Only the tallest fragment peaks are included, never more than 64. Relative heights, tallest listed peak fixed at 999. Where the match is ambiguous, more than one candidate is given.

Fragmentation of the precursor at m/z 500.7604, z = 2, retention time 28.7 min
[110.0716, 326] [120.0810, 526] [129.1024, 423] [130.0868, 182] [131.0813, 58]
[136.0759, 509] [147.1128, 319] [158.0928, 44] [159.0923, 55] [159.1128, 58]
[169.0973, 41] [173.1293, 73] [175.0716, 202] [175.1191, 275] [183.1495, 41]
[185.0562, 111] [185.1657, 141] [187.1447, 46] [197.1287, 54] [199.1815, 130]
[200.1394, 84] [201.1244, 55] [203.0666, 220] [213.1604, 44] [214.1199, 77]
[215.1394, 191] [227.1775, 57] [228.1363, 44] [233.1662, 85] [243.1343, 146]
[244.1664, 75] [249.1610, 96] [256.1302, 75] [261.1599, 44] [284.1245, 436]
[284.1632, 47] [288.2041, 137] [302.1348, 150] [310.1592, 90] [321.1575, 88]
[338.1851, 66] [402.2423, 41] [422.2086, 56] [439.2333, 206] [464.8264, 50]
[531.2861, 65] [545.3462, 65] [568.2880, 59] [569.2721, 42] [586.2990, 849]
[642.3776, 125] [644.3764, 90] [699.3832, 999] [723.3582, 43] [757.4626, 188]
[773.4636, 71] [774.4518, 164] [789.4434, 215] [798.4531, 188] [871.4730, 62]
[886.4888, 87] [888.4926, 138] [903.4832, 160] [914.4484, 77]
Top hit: DSVLFTYR
Confidence in the match: confident, 99%
Modifications: none | Formula: C46H69N11O14 | Calculated monoisotopic mass: 999.5025 Da | Matched intensity: 54% | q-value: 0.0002 | Precursor neutral mass: 999.506 Da
Fragment annotation: F immonium = 120.0810, Y immonium = 136.0759, y1-NH3 = 158.0928, a2 = 175.0716, y1 = 175.1191, b2-H2O = 185.0562, int(VL-CO) = 185.1657, b2 = 203.0666, int(VL) = 213.1604, int(LF-CO) = 233.1662, int(LF) = 261.1599, b3-H2O = 284.1245, b3 = 302.1348, y2-NH3 = 321.1575, y2 = 338.1851, y3-NH3 = 422.2086, y3 = 439.2333, y4-H2O = 568.2880, y4-NH3 = 569.2721, y4 = 586.2990, y5 = 699.3832, y6 = 798.4531

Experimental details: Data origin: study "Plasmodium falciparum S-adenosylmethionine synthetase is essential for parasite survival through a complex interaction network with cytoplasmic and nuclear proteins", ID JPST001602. Conditions of this sample: organism: Plasmodium falciparum; strain: NF54; extract: streptavidin pull-down of biotinylated proteins; method: nanoLC-MS/MS Orbitrap Exploris 480 DDA positive mode. Enzyme used for proteolysis: trypsin. Frag. method: HCD.